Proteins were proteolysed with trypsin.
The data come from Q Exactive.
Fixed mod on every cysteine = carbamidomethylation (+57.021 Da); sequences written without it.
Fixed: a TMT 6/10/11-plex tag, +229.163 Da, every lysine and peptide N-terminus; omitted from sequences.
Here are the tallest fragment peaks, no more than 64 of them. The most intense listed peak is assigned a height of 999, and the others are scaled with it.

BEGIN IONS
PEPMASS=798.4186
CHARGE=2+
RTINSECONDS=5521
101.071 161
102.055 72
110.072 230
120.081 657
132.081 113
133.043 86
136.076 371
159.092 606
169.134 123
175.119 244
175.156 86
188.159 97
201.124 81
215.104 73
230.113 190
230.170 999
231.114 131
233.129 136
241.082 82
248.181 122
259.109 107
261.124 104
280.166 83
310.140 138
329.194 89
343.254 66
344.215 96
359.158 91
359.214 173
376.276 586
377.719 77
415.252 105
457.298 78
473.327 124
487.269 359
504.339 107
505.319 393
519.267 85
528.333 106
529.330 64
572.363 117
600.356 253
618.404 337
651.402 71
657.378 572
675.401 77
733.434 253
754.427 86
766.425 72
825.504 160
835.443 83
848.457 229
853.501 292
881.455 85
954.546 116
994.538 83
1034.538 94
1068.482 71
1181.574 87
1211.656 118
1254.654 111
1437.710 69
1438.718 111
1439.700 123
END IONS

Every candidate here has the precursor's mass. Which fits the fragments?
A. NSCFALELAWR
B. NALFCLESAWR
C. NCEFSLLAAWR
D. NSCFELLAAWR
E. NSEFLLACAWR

Which one? B, NALFCLESAWR. How many b and y ions does each candidate match? 2 for A, 9 for B, 2 for C, 2 for D and 2 for E.

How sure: 99%
Labelled peaks:
* 102.055 = immonium E
* 120.081 = immonium F
* 133.043 = immonium C(cam)
* 159.092 = immonium W
* 175.119 = y1
* 230.170 = tag ion
* 344.215 = b1
* 415.252 = b2
* 519.267 = y4
* 528.333 = b3
* 675.401 = b4
* 835.443 = b5
* 1068.482 = y8
* 1181.574 = y9